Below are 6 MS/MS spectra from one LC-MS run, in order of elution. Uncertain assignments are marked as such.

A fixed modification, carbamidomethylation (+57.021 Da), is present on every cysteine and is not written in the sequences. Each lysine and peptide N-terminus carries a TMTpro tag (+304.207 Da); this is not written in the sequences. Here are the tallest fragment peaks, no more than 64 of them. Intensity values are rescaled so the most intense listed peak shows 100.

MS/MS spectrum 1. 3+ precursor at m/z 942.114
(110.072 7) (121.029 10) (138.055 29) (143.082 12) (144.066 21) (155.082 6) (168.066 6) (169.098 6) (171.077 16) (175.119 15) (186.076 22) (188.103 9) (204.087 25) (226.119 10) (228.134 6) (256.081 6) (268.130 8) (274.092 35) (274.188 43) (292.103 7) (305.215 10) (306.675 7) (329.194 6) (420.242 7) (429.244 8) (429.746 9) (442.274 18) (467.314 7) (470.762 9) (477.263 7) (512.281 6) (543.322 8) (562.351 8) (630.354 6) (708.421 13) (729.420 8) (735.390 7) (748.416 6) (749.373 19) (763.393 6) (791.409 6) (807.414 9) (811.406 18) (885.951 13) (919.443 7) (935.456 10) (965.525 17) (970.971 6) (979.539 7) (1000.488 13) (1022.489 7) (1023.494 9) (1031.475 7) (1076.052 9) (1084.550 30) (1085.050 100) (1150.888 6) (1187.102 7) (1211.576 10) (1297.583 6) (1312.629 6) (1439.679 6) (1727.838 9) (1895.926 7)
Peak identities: 175.119 is y1; 274.188 is y2; 791.409 is y7; 935.456 is y9; 1022.489 is y10; 1439.679 is y14; 442.274 is b1; 543.322 is b2; 630.354 is b3; 729.420 is b4; 429.244 is b5++; 306.675 is b3-H2O++; 420.242 is b5-H2O++; 470.762 is b6-H2O++; 138.055 is HexNAc fragment oxonium; 144.066 is HexNAc fragment oxonium; 168.066 is HexNAc-2H2O oxonium; 186.076 is HexNAc-H2O oxonium; 204.087 is HexNAc oxonium; 274.092 is NeuAc-H2O oxonium; 292.103 is NeuAc oxonium; 1084.550 is Y0++; 155.082 is int(GP); 228.134 is int(VQ); 110.072 is H immonium; 305.215 is cleaved tag
Interpretation: HTSVQTTSSGSGPFTDVR, carrying O-linked sugar of composition HexNAc1Hex1NeuAc1 (+656.228 Da) at an undetermined site (very likely)

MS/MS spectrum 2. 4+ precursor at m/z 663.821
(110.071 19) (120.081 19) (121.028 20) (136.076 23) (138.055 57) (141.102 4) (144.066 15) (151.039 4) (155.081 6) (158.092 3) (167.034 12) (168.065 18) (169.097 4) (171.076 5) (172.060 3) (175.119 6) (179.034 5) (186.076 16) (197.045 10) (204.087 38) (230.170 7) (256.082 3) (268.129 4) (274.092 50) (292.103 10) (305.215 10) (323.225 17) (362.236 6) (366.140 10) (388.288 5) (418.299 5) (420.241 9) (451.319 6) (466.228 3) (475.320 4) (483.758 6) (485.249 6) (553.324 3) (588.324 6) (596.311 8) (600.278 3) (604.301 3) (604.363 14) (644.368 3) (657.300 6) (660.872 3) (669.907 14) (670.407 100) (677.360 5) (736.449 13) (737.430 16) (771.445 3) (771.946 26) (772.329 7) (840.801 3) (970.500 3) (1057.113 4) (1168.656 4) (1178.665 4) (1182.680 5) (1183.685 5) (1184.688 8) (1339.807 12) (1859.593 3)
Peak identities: 451.319 is y1; 736.449 is y4; 420.241 is b1; 604.363 is b3; 138.055 is HexNAc fragment oxonium; 144.066 is HexNAc fragment oxonium; 168.065 is HexNAc-2H2O oxonium; 186.076 is HexNAc-H2O oxonium; 204.087 is HexNAc oxonium; 274.092 is NeuAc-H2O oxonium; 292.103 is NeuAc oxonium; 366.140 is HexHexNAc oxonium; 670.407 is Y0++; 771.946 is Y1++; 1339.807 is Y0; 141.102 is int(AP-CO); 169.097 is int(AP); 305.215 is cleaved tag
Interpretation: DLAPTSK with O-linked sugar of composition HexNAc2Hex2NeuAc2 (+1312.455 Da) (unlocalised) (very likely)

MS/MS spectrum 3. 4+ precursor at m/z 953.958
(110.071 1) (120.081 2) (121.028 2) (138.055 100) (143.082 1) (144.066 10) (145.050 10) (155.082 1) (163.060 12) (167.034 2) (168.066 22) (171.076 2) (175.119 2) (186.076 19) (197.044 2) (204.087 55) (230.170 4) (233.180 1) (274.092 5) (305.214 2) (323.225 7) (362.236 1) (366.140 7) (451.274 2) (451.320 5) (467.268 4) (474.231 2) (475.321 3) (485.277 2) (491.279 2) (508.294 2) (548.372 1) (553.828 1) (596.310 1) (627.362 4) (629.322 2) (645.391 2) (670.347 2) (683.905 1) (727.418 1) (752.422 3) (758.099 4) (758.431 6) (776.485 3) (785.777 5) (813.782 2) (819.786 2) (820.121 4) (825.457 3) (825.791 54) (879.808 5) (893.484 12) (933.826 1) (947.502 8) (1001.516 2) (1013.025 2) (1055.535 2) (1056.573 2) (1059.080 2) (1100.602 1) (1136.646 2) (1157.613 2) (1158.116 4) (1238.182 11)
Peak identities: 451.320 is y1; 776.485 is y4; 553.828 is y7++; 627.362 is y8++; 683.905 is y9++; 727.418 is y10++; 485.277 is y10+++; 362.236 is b1; 491.279 is b2; 138.055 is HexNAc fragment oxonium; 144.066 is HexNAc fragment oxonium; 168.066 is HexNAc-2H2O oxonium; 186.076 is HexNAc-H2O oxonium; 204.087 is HexNAc oxonium; 366.140 is HexHexNAc oxonium; 758.099 is Y0+++; 825.791 is Y1+++; 893.484 is Y2+++; 1001.516 is Y4+++; 1055.535 is Y5+++; 1136.646 is Y0++; 1238.182 is Y1++; 120.081 is F immonium; 305.214 is cleaved tag; 758.431 is Y0+++ isotope
Interpretation: GELNTSIFSSRPIDK with an N-glycan of about 1541 Da, composition not settled (very likely)

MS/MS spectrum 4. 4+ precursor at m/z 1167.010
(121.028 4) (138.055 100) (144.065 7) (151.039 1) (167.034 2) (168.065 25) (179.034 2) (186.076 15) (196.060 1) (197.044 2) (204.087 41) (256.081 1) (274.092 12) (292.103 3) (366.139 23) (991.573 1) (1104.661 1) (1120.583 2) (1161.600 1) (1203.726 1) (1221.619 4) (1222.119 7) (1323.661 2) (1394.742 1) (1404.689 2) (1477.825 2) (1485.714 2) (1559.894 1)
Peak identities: nothing assigned
Interpretation: unidentified

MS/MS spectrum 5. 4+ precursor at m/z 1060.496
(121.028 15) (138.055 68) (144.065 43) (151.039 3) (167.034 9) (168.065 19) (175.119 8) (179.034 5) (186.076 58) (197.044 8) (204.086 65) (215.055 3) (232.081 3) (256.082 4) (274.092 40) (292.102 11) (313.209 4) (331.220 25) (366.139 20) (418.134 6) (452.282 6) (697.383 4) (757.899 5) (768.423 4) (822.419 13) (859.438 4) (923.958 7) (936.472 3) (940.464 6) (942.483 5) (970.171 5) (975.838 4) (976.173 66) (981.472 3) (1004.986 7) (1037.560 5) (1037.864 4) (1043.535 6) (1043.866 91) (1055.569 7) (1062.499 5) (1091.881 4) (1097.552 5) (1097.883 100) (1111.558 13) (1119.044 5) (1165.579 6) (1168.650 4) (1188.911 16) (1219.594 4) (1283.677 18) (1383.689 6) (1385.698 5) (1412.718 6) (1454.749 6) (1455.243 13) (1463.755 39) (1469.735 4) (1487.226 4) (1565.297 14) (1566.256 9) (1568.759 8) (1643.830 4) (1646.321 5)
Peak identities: 175.119 is y1; 331.220 is y2; 757.899 is y14++; 1643.830 is y15; 822.419 is y15++; 936.472 is y17++; 452.282 is b1; 697.383 is b4; 768.423 is b5; 942.483 is b7; 1055.569 is b8; 1168.650 is b9; 1283.677 is b10; 1412.718 is b11; 1469.735 is b12; 313.209 is y2-H2O; 1037.560 is b8-H2O; 138.055 is HexNAc fragment oxonium; 144.065 is HexNAc fragment oxonium; 168.065 is HexNAc-2H2O oxonium; 186.076 is HexNAc-H2O oxonium; 204.086 is HexNAc oxonium; 274.092 is NeuAc-H2O oxonium; 292.102 is NeuAc oxonium; 366.139 is HexHexNAc oxonium; 976.173 is Y0+++; 1043.866 is Y1+++; 1463.755 is Y0++; 1565.297 is Y1++
Interpretation: FSGTASSIIDEGLGEVGTVNEIDRR and O-linked sugar of composition HexNAc2Hex2NeuAc2 (+1312.455 Da), position not fixed by the fragments (very likely)

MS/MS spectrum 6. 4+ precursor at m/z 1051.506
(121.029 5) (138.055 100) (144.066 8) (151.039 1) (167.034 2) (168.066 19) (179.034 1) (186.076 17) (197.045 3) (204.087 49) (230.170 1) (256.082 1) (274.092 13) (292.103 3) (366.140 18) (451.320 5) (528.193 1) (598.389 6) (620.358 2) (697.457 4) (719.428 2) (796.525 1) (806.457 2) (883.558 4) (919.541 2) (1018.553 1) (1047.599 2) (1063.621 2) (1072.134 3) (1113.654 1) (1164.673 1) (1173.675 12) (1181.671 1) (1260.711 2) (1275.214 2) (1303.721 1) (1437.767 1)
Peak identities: 451.320 is y1; 598.389 is y2; 697.457 is y3; 796.525 is y4; 883.558 is y5; 620.358 is b3; 719.428 is b4; 806.457 is b5; 919.541 is b6; 1047.599 is b7; 1260.711 is b9; 138.055 is HexNAc fragment oxonium; 144.066 is HexNAc fragment oxonium; 168.066 is HexNAc-2H2O oxonium; 186.076 is HexNAc-H2O oxonium; 204.087 is HexNAc oxonium; 274.092 is NeuAc-H2O oxonium; 292.103 is NeuAc oxonium; 366.140 is HexHexNAc oxonium; 528.193 is Hex2HexNAc oxonium; 1072.134 is Y0++; 1173.675 is Y1++; 1275.214 is Y2++
Interpretation: SIDVSIQNVSVVFK carrying about 2060 Da of N-glycan of unsettled composition (very likely)

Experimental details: The sample derives from Homo sapiens. Proteolysis was carried out with trypsin. Fragmentation: HCD; instrument: Orbitrap Ascend.